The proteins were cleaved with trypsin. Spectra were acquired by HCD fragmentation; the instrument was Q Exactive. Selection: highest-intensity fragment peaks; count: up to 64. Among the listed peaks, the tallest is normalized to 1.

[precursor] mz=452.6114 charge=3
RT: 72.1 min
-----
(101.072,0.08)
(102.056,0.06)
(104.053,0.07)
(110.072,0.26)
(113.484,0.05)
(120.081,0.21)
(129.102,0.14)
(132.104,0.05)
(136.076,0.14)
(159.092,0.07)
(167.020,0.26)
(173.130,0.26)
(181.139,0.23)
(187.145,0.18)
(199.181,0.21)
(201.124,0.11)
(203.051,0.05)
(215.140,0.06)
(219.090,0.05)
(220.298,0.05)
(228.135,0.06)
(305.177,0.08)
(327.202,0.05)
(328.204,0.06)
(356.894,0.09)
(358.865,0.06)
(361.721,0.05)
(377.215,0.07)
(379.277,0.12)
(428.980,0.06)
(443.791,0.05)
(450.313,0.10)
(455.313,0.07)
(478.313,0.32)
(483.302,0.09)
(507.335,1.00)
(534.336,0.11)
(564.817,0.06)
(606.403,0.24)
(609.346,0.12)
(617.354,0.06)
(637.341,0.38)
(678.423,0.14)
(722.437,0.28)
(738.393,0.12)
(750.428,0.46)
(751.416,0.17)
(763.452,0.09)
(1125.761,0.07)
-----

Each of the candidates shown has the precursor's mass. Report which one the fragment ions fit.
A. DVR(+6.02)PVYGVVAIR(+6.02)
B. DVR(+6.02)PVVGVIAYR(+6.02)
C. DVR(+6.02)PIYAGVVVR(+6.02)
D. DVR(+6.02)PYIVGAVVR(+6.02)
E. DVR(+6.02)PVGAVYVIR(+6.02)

D: DVR(+6.02)PYIVGAVVR(+6.02). b and y ions matched to peaks: 1 for A, 1 for B, 4 for C, 7 for D and 1 for E.

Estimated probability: 0.99
Annotation: imm. Y = 136.076; y1 = 181.139; int VGA = 228.135; int VGAV = 327.202; y3 = 379.277; y4 = 450.313; y5 = 507.335; y6 = 606.403; a5 = 609.346; b5 = 637.341; b6 = 750.428